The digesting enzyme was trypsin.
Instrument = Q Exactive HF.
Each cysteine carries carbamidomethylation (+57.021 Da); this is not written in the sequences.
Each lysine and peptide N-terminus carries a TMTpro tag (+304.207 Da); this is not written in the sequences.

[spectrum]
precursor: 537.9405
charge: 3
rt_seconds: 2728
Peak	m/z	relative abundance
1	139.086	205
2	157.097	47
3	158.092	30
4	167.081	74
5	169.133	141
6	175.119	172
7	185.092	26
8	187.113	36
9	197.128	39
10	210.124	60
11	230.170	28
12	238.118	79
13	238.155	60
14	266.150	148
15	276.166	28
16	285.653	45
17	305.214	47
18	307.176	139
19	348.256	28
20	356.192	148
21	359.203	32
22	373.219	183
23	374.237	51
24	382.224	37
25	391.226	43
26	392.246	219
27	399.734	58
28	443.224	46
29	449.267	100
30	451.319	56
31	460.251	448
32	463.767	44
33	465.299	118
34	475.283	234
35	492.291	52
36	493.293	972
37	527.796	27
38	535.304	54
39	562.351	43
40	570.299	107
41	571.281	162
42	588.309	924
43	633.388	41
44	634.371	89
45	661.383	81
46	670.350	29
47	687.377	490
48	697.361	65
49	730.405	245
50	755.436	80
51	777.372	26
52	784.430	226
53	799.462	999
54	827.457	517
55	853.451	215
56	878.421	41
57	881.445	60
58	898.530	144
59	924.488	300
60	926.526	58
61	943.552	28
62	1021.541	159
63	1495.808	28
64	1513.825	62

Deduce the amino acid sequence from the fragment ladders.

A precursor at m/z 537.9405 with charge 3+ means a neutral mass of 1610.800 Da.

y-ion ladder, read starting at the C-terminus, from H2O plus a proton (19.018):
y1 175.119: +156.101 = R
y2 276.166: +101.047 = T
y3 373.219: +97.053 = P
y4 460.251: +87.032 = S
y5 588.309: +128.058 = Q
y6 687.377: +99.068 = V
y7 784.430: +97.053 = P
MH+ minus the last y ion: 827.38 = an unread stretch

b ladder (N-terminus first), start = proton (1.007):
b1 392.246: +391.239 = S with the terminal +304.21
b2 493.293: +101.047 = T
b4 661.383: +168.090 = a gap that may be A + P (this step gives no order)

b 661.383 plus y 784.430 differs from the neutral mass plus two protons by 167.00 = S(+79.97)

So far the sequence reads ST[168.090 Da]S(+79.97)PVQSPTR, with masses in place of the unread parts.

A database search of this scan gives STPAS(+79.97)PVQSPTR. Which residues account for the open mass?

- PA: calculated 168.090, observed 168.090
The whole peptide comes to 1610.799 Da, against 1610.800 measured.

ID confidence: high
Marked peaks:
157.097 SP-CO internal
158.092 y1-NH3+
167.081 SP-H2O internal
169.133 PV-CO internal
175.119 y1+
185.092 SP internal
187.113 y3++
197.128 PV internal
276.166 y2+
285.653 y5-H2O++
305.214 cleaved tag
356.192 y3-NH3+
373.219 y3+
392.246 b1+
443.224 y4-NH3+
460.251 y4+
465.299 a2+
475.283 b2-H2O+
493.293 b2+
562.351 a3+
570.299 y5-H2O+
571.281 y5-NH3+
588.309 y5+
633.388 a4+
661.383 b4+
670.350 y6-NH3+
687.377 y6+
730.405 b5-H3PO4+
784.430 y7+
827.457 b6-H3PO4+
853.451 y8-H3PO4+
924.488 y9-H3PO4+
926.526 b7-H3PO4+
1021.541 y10-H3PO4+